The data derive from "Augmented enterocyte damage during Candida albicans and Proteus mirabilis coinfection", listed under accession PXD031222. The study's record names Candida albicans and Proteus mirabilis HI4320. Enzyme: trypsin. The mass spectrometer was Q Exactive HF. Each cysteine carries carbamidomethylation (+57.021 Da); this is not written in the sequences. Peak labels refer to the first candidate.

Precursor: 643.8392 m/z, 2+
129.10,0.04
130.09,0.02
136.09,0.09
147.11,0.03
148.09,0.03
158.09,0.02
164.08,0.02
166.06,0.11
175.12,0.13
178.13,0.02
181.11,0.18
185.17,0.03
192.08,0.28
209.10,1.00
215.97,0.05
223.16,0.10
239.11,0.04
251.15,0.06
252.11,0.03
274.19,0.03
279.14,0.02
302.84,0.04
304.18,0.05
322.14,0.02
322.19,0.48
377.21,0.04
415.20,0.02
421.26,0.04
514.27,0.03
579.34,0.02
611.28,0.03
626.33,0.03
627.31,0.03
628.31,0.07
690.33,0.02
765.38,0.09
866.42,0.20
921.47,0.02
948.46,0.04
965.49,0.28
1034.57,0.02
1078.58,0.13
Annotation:
ion	m/z
y1 +R	175.12
y3 +TT	377.21
y4 +H	514.27
y5 +N	628.31
y7 +TH	866.42
y8 +V	965.49
y9 +I	1078.58
b2 +AH	209.10
b3 +I	322.19
b4 +V	421.26
y1-NH3	158.09
y8-NH3	948.46
b3-H2O	304.18
a2	181.11
int HI-CO	223.16
int TH	239.11
int HI	251.15
int HN	252.11
Candidate: AHIVTHNHTTR (99%)
Modifications: none | Calculated monoisotopic mass: 1285.6640 Da | Precursor error: -0.1 ppm | Matched intensity: 72% | From protein: L-lysine 2,3-aminomutase (PMI2531, B4EXD0) | Location: 2-12 | Observed mass: 1285.664 Da